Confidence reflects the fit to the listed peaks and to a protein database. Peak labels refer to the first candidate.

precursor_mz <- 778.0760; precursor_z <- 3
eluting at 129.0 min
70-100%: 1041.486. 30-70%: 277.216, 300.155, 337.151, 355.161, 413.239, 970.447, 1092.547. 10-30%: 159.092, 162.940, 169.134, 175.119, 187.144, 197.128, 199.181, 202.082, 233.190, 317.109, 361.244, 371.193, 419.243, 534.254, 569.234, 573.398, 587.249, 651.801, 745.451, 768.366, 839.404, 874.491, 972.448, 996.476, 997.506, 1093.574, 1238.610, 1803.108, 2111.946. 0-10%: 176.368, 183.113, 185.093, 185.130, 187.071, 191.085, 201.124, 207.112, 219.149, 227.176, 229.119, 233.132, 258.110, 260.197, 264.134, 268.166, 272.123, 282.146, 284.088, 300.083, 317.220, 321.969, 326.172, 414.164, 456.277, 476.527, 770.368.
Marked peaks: 260.197 -> y2; 361.244 -> y3; 573.398 -> y5; 745.451 -> y7; 874.491 -> y8; 1092.547 -> y10; 355.161 -> b4; 587.249 -> b6; 1093.574 -> b21++; 337.151 -> b4-H2O; 569.234 -> b6-H2O; 996.476 -> b10-H2O; 183.113 -> a2; 272.123 -> int(GDV); 282.146 -> int(PTT-H2O); 300.155 -> int(PTT); 413.239 -> int(PTTI)
Interpretation: (pyro)-QVGSMTKPTTIISMEGDVITLK [90%]
Formula: C101H174N24O34S2 | Calculated monoisotopic mass: 2331.2066 Da | Precursor error: -0.2 ppm | Share of listed intensity explained: 33% | Backbone bonds with an ion: 9 of 21 | Residues whose order the peaks leave open: Q1-S4, M5-T6, K7-I12, S13-M14, G16-D17, V18-I19
Looks chimeric with: SNDPVAMAFSDMLR (2+), giving 175.119 -> y1; 202.082 -> b2; 317.109 -> b3; 414.164 -> b4; 419.243 -> y3; 768.366 -> y6; 839.404 -> y7; 970.447 -> y8; 1041.486 -> y9

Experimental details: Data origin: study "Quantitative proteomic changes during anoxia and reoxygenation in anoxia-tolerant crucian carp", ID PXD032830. Sample conditions: organism: Carassius carassius. Digestion of the proteins employed trypsin. The mass spectrometer used for acquisition was Q Exactive.